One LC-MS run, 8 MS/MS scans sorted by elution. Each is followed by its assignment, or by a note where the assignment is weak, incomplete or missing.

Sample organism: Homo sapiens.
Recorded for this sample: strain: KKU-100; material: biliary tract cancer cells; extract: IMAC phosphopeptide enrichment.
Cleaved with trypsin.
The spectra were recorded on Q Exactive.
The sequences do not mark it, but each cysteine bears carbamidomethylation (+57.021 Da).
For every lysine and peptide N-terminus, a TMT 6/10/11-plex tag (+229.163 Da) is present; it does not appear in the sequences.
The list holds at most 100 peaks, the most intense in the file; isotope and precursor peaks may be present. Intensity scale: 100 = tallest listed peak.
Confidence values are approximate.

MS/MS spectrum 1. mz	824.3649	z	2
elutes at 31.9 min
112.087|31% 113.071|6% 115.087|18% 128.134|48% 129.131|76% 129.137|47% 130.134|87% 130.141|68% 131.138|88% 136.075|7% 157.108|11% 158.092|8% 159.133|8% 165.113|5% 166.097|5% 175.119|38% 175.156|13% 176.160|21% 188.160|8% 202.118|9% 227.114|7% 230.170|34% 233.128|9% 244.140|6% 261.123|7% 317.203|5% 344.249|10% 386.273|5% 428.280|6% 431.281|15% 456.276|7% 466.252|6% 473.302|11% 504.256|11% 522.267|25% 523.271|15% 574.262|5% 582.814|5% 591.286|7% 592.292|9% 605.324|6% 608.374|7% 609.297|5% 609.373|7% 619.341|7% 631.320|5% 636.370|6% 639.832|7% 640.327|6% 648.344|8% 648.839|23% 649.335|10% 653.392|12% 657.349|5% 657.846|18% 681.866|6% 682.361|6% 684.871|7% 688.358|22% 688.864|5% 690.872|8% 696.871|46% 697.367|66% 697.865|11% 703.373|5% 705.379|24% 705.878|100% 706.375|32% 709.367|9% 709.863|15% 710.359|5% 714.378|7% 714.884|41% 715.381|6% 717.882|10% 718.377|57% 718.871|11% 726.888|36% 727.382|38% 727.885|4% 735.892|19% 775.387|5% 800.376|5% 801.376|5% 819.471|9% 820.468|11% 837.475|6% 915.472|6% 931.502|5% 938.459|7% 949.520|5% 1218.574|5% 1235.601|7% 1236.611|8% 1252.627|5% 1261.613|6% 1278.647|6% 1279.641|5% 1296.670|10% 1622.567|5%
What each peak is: 175.119 y1, 522.267 y4, 317.203 b1, 473.302 b2, 636.370 b3, 157.108 y1-H2O, 158.092 y1-NH3, 244.140 y2-H2O, 504.256 y4-H2O, 591.286 y5-H3PO4, 456.276 b2-NH3, 619.341 b3-NH3, 608.374 a3, 112.087 immonium R-NH3, 136.075 immonium Y, 230.170 cleaved tag, 128.134 reporter ion, 129.131 reporter ion, 129.137 reporter ion, 130.134 reporter ion, 130.141 reporter ion, 131.138 reporter ion, 523.271 y4 iso1
Ranking:
* SRYS(+79.97)RS(+79.97)PYSR | 95%
Chemical formula: C61[13C]4H105N20[15N]O25P2; Precursor error: -1.1 ppm; Explained intensity: 39%; Protein match: Serine/arginine-rich splicing factor 8 (SRSF8, Q9BRL6); Taxon: Homo sapiens; Order taken from the database: S4-S6, P7-S9

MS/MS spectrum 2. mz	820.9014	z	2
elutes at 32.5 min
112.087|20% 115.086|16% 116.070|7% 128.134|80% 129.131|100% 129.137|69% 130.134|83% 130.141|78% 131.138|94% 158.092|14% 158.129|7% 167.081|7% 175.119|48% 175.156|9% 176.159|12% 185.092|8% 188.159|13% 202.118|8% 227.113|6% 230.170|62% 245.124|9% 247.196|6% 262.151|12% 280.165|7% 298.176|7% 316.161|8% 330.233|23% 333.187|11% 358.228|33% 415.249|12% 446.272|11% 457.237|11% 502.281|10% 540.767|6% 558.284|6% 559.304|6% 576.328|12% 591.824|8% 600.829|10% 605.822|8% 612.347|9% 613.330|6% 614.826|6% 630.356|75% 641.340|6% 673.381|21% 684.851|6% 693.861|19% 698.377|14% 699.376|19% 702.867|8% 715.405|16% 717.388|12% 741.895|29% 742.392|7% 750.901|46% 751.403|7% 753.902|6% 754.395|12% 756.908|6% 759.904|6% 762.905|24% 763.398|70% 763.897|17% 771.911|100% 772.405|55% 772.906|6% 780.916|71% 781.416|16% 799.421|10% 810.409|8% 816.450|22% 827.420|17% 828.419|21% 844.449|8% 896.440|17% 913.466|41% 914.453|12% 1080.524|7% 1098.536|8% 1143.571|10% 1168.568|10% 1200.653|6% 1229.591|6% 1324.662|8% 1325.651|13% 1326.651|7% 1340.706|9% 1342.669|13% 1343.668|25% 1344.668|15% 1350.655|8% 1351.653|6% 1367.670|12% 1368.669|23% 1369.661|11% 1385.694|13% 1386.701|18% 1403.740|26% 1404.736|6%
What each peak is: 175.119 y1, 262.151 y2, 333.187 y3, 446.272 y4, 630.356 y6, 358.228 b1, 415.249 b2, 502.281 b3, 559.304 b4, 715.405 b5, 844.449 b6, 158.092 y1-NH3, 245.124 y2-NH3, 316.161 y3-NH3, 612.347 y6-H2O, 613.330 y6-NH3, 699.376 y7-H3PO4, 828.419 y8-H3PO4, 698.377 b5-NH3, 827.420 b6-NH3, 913.466 b7-H3PO4, 457.237 b7-H3PO4²⁺, 605.822 b10-H3PO4²⁺, 641.340 b11-H3PO4²⁺, 684.851 b12-H3PO4²⁺, 330.233 a1, 816.450 a6, 771.911 p-H3PO4²⁺, 280.165 int. PSL-H2O, 298.176 int. PSL, 112.087 immonium R-NH3, 230.170 cleaved tag, 128.134 reporter ion, 129.131 reporter ion, 129.137 reporter ion, 130.134 reporter ion, 130.141 reporter ion, 131.138 reporter ion, 772.405 p-H3PO4²⁺ iso1, 772.906 p-H3PO4²⁺ iso2
Ranking:
* QGSGRES(+79.97)PSLASR | 95%
Chemical formula: C60[13C]4H111N21[15N]O26P; Precursor error: +0.0 ppm; Explained intensity: 60%; Protein match: Ataxin-2-like protein (ATXN2L, Q8WWM7); Taxon: Homo sapiens; Order taken from the database: P8-S9

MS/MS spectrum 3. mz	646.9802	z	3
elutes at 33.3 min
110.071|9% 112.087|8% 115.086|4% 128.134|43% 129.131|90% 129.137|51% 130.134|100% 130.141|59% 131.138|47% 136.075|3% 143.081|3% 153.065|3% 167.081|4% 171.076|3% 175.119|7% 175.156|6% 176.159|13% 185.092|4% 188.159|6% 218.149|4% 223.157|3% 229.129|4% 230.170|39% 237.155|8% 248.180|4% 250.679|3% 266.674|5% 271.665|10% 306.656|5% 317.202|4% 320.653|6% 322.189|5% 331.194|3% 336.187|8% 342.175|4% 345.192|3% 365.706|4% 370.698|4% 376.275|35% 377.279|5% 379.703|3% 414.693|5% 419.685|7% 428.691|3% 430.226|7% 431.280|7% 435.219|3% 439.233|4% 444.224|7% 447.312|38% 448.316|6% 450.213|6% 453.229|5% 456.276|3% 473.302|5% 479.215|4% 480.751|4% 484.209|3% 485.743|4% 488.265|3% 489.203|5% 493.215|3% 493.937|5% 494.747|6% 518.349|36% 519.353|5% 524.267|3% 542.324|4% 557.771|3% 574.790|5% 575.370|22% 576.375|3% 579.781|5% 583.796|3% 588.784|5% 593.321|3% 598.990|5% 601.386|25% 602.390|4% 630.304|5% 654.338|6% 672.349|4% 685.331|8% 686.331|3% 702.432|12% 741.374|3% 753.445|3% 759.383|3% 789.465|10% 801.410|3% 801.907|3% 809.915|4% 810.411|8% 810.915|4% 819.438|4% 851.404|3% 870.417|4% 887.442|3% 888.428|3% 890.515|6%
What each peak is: 376.275 y1, 447.312 y2, 518.349 y3, 317.202 b1, 473.302 b2, 237.155 b2²⁺, 320.653 b3²⁺, 428.691 b5²⁺, 493.215 b6²⁺, 601.386 y4-CH4SO, 702.432 y5-CH4SO, 789.465 y6-CH4SO, 890.515 y7-CH4SO, 456.276 b2-NH3, 542.324 b3-H3PO4, 271.665 b3-H3PO4²⁺, 336.187 b4-H3PO4²⁺, 379.703 b5-H3PO4²⁺, 419.685 b5-H2O²⁺, 887.442 b6-H3PO4, 444.224 b6-H3PO4²⁺, 484.209 b6-H2O²⁺, 494.747 b7-H3PO4²⁺, 588.784 b9-H3PO4²⁺, 112.087 immonium R-NH3, 230.170 cleaved tag, 128.134 reporter ion, 129.131 reporter ion, 129.137 reporter ion, 130.134 reporter ion, 130.141 reporter ion, 131.138 reporter ion, 377.279 y1 iso1, 448.316 y2 iso1, 519.353 y3 iso1, 602.390 y4-CH4SO iso1
Ranking:
* SRS(+79.97)ESETSTM(+15.99)AAK | 95%
Chemical formula: C69[13C]8H134N19[15N]2O32PS; Precursor error: +0.9 ppm; Explained intensity: 70%; Protein match: Protein ARK2N (ARK2N, Q96B23); Taxon: Homo sapiens; Order taken from the database: E4-S5, T7-M10

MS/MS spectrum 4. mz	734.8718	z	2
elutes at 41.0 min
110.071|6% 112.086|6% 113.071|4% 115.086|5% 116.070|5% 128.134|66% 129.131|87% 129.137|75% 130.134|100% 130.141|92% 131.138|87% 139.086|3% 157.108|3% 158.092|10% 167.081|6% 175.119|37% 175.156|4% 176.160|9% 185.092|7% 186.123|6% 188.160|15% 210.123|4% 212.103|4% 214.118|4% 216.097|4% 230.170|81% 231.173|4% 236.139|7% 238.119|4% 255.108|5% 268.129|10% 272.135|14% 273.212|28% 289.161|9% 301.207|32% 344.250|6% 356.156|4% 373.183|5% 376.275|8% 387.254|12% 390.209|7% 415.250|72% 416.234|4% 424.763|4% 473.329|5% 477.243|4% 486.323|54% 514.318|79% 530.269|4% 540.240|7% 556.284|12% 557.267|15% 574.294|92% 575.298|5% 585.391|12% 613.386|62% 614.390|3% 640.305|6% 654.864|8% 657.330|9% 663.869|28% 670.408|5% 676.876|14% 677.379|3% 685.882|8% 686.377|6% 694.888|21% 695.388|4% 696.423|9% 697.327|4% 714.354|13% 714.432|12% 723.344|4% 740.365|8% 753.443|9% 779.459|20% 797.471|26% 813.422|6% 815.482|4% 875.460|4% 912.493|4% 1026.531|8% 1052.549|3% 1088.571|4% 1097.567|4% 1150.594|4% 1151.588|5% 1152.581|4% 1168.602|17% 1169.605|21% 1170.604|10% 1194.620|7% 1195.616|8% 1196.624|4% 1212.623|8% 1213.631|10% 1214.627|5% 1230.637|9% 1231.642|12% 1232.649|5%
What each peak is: 175.119 y1, 289.161 y2, 390.209 y3, 477.243 y4, 574.294 y5, 301.207 b1, 415.250 b2, 514.318 b3, 613.386 b4, 714.432 b5, 157.108 y1-H2O, 158.092 y1-NH3, 272.135 y2-NH3, 373.183 y3-NH3, 556.284 y5-H2O, 557.267 y5-NH3, 657.330 y6-H3PO4, 696.423 b5-H2O, 797.471 b6-H3PO4, 273.212 a1, 387.254 a2, 486.323 a3, 585.391 a4, 685.882 p-H3PO4²⁺, 167.081 int. PS-H2O, 185.092 int. PS, 186.123 int. NV-CO, 214.118 int. NV, 216.097 int. TN, 112.086 immonium R-NH3, 230.170 cleaved tag, 128.134 reporter ion, 129.131 reporter ion, 129.137 reporter ion, 130.134 reporter ion, 130.141 reporter ion, 131.138 reporter ion, 231.173 cleaved tag iso1, 575.298 y5 iso1, 614.390 b4 iso1, 686.377 p-H3PO4²⁺ iso1
Ranking:
* ANVVTT(+79.97)PSTNR | 99%
Chemical formula: C55[13C]4H103N17[15N]O23P; Precursor error: +0.3 ppm; Explained intensity: 74%; Protein match: Ankyrin repeat and KH domain-containing protein 1 (ANKHD1, Q8IWZ3); Taxon: Homo sapiens; Order taken from the database: none

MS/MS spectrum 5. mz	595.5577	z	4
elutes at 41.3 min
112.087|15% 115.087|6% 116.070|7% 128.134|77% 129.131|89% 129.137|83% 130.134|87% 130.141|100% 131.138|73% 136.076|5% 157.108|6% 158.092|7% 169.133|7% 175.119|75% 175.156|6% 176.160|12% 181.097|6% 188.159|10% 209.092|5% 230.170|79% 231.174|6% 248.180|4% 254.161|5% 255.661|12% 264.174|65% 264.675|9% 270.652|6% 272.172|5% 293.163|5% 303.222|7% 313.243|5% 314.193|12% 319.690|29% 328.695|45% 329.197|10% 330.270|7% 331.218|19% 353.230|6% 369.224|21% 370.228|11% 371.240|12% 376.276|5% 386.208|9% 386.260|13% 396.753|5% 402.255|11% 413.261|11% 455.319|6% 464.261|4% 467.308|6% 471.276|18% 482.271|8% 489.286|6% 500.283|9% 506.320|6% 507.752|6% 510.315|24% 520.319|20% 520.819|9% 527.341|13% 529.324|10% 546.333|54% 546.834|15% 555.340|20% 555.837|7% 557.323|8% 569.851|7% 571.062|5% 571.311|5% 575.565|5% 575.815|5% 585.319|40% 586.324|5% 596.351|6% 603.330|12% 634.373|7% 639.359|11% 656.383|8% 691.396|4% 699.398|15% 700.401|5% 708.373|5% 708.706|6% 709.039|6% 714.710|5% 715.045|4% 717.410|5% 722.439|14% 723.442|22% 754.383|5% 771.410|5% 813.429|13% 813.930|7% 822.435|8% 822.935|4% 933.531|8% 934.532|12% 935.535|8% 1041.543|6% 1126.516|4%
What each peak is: 175.119 y1, 371.240 y3, 500.283 y4, 157.108 y1-H2O, 158.092 y1-NH3, 353.230 y3-H2O, 482.271 y4-H2O, 314.193 b4-H3PO4²⁺, 571.062 p-H3PO4⁴⁺, 112.087 immonium R-NH3, 230.170 cleaved tag, 128.134 reporter ion, 129.131 reporter ion, 129.137 reporter ion, 130.134 reporter ion, 130.141 reporter ion, 131.138 reporter ion, 231.174 cleaved tag iso1, 571.311 p-H3PO4⁴⁺ iso1
Ranking:
* RTAS(+79.97)NPKVENEDEPVR | 70%
* RT(+79.97)ASNPKVENEDEPVR | 15%
The site of the modification is ambiguous.
Protein match: Isoform 2 of Phosphatidylinositol 4-kinase beta (PI4KB, Q9UBF8-2); Taxon: Homo sapiens

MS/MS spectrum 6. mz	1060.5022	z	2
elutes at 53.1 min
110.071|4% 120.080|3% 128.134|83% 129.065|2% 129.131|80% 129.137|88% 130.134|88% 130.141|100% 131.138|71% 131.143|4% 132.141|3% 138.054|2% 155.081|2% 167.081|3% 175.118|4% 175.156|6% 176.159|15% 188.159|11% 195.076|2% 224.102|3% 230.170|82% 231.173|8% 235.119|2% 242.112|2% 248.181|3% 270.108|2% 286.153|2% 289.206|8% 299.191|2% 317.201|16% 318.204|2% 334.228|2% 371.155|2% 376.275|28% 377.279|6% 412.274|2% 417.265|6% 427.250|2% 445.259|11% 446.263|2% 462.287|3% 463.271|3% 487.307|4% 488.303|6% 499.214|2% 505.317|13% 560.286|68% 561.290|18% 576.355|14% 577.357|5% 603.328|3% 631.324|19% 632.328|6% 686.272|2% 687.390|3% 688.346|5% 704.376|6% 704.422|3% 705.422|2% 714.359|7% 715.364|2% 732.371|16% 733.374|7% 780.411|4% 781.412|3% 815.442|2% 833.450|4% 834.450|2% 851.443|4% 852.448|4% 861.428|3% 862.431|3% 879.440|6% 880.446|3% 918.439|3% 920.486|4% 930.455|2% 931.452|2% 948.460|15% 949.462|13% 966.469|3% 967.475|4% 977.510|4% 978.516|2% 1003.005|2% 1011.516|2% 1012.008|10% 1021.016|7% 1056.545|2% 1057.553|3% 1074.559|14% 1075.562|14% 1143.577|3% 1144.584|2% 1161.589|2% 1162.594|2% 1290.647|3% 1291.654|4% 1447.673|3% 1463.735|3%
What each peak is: 376.275 y1, 505.317 y2, 576.355 y3, 833.450 y5, 920.486 y6, 977.510 y7, 1074.559 y8, 317.201 b1, 445.259 b2, 560.286 b3, 631.324 b4, 732.371 b5, 879.440 b6, 487.307 y2-H2O, 687.390 y4-NH3, 815.442 y5-H2O, 1056.545 y8-H2O, 1143.577 y9-H3PO4, 1290.647 y10-H3PO4, 427.250 b2-H2O, 714.359 b5-H2O, 861.428 b6-H2O, 948.460 b7-H3PO4, 289.206 a1, 417.265 a2, 603.328 a4, 704.376 a5, 851.443 a6, 1011.516 p-H3PO4²⁺, 155.081 int. PG, 224.102 int. PGS-H2O, 242.112 int. PGS, 371.155 int. PGSE, 499.214 int. PGSEQ, 120.080 immonium F, 230.170 cleaved tag, 128.134 reporter ion, 129.131 reporter ion, 129.137 reporter ion, 130.134 reporter ion, 130.141 reporter ion, 131.138 reporter ion, 131.143 reporter ion, 132.141 reporter ion iso1, 231.173 cleaved tag iso1, 318.204 b1 iso1, 377.279 y1 iso1, 446.263 b2 iso1, 561.290 b3 iso1, 577.357 y3 iso1, 632.328 b4 iso1, 715.364 b5-H2O iso1, 733.374 b5 iso1, 834.450 y5 iso1, 852.448 a6 iso1, 862.431 b6-H2O iso1, 880.446 b6 iso1, 949.462 b7-H3PO4 iso1, 978.516 y7 iso1, 1057.553 y8-H2O iso1, 1075.562 y8 iso1, 1144.584 y9-H3PO4 iso1, 1291.654 y10-H3PO4 iso1
Ranking:
* SQDATFS(+79.97)PGSEQAEK | 99%
Chemical formula: C81[13C]8H141N20[15N]2O35P; Precursor error: +1.0 ppm; Explained intensity: 88%; Protein match: Zinc finger C3HC-type protein 1 (ZC3HC1, Q86WB0); Taxon: Homo sapiens; Order taken from the database: E11-Q12

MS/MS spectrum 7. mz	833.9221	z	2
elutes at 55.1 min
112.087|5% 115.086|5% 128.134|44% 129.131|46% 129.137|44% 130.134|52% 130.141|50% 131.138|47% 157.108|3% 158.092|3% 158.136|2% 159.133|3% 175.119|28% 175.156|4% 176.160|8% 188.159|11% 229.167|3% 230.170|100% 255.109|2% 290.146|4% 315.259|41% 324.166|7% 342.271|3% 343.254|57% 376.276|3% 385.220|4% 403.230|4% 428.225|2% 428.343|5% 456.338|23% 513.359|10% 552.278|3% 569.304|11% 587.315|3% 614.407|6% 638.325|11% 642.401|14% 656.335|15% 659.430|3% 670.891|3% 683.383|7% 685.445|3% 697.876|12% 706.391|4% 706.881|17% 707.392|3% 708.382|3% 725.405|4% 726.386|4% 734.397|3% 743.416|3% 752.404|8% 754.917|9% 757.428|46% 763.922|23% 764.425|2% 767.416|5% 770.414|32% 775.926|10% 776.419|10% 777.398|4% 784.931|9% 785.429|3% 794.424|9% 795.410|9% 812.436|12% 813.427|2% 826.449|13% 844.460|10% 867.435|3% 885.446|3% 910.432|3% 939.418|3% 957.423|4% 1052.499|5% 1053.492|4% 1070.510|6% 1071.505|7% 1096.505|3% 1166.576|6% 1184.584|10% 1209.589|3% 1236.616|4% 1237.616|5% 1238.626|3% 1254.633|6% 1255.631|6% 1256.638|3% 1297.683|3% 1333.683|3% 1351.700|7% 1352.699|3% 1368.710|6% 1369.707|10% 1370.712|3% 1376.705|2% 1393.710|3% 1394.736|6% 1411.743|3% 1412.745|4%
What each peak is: 175.119 y1, 290.146 y2, 403.230 y3, 743.416 y6, 343.254 b1, 456.338 b2, 513.359 b3, 642.401 b4, 757.428 b5, 157.108 y1-H2O, 158.092 y1-NH3, 385.220 y3-H2O, 725.405 y6-H2O, 726.386 y6-NH3, 812.436 y7-H3PO4, 826.449 b6-H3PO4, 1394.736 b11-H3PO4, 697.876 b11-H3PO4²⁺, 315.259 a1, 428.343 a2, 614.407 a4, 784.931 p-H3PO4²⁺, 569.304 int. PSRLD, 112.087 immonium R-NH3, 230.170 cleaved tag, 128.134 reporter ion, 129.131 reporter ion, 129.137 reporter ion, 130.134 reporter ion, 130.141 reporter ion, 131.138 reporter ion, 785.429 p-H3PO4²⁺ iso1
Ranking:
* IIGEDS(+79.97)PSRLDR | 90%
* IIGEDSPS(+79.97)RLDR | 10%
The site of the modification is ambiguous.
Chemical formula: C64[13C]4H117N19[15N]O26P; Precursor error: +0.4 ppm; Explained intensity: 64%; Protein match: Nuclear receptor corepressor 2 (NCOR2, Q9Y618); Taxon: Homo sapiens; Order taken from the database: P7-R9

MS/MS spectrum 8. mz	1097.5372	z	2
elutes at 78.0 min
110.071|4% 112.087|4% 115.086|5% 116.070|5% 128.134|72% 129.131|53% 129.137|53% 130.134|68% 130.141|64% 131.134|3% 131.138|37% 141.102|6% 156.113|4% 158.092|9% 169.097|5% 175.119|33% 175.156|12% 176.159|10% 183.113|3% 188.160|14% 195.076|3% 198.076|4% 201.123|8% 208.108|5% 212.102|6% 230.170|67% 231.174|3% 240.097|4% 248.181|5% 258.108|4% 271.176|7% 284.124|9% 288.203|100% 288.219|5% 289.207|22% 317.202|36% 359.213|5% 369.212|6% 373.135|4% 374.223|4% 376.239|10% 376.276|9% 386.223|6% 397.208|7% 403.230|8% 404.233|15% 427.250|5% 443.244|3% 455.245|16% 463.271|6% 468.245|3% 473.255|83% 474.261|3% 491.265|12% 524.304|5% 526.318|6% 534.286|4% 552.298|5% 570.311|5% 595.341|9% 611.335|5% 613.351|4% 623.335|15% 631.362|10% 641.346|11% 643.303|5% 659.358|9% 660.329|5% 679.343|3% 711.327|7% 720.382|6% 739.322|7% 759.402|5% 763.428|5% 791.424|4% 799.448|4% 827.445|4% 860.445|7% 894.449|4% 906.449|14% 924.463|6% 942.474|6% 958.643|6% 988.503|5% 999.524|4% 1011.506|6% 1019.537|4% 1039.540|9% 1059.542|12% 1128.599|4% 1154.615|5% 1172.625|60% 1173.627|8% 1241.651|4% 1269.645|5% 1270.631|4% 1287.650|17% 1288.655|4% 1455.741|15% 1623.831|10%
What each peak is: 175.119 y1, 288.203 y2, 403.230 y3, 660.329 y5, 759.402 y6, 860.445 y7, 988.503 y8, 1059.542 y9, 1172.625 y10, 1287.650 y11, 1455.741 y13, 1623.831 y15, 317.202 b1, 404.233 b2, 739.322 b5, 158.092 y1-NH3, 271.176 y2-NH3, 643.303 y5-NH3, 1154.615 y10-H2O, 1269.645 y11-H2O, 1270.631 y11-NH3, 386.223 b2-H2O, 473.255 b3-H3PO4, 570.311 b4-H3PO4, 641.346 b5-H3PO4, 924.463 b8-H3PO4, 376.239 a2, 711.327 a5, 141.102 int. PA-CO, 169.097 int. PA, 183.113 int. TV-H2O, 201.123 int. TV, 240.097 int. QE-H2O, 258.108 int. QE, 284.124 int. PAD, 373.135 int. QED, 397.208 int. PADI, 468.245 int. PADIA, 112.087 immonium R-NH3, 230.170 cleaved tag, 128.134 reporter ion, 129.131 reporter ion, 129.137 reporter ion, 130.134 reporter ion, 130.141 reporter ion, 131.134 reporter ion, 131.138 reporter ion, 231.174 cleaved tag iso1, 289.207 y2 iso1, 474.261 b3-H3PO4 iso1, 1173.627 y10 iso1, 1288.655 y11 iso1
Ranking:
* SSS(+79.97)PAPADIAQTVQEDLR | 99%
Chemical formula: C86[13C]4H150N24[15N]O36P; Precursor error: +3.7 ppm; Explained intensity: 77%; Protein match: Ras GTPase-activating protein-binding protein 1 (G3BP1, Q13283); Taxon: Homo sapiens; Order taken from the database: P4-A5, P6-A7, Q14-E15